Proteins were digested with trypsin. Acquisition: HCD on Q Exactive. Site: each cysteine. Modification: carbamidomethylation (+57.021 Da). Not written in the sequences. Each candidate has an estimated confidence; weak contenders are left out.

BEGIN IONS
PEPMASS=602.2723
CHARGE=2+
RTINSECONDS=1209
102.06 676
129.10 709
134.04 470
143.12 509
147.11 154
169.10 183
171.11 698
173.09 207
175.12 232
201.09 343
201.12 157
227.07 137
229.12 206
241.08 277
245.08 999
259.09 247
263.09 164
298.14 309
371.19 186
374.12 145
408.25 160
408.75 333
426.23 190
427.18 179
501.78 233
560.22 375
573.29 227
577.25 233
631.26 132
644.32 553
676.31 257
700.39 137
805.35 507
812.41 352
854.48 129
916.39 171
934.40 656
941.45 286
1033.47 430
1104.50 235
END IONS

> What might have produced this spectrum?
DSKLEAPAEED
Probability correct: 99%
Next best: n/a

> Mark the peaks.
102.06 = imm E, 134.04 = y1, 245.08 = y2-18, 263.09 = y2, 298.14 = int(EAP), 371.19 = b7^2, 374.12 = y3-18, 426.23 = b4-18, 427.18 = int(PAEE), 560.22 = y5, 573.29 = b5, 631.26 = y6, 644.32 = b6, 812.41 = b8, 941.45 = b9

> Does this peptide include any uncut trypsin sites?
1, after K3.

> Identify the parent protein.
Myosin-binding protein C, cardiac-type (MYBPC3, Q14896), residues 310 to 320.

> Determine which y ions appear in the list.
y1, y2, y5 and y6.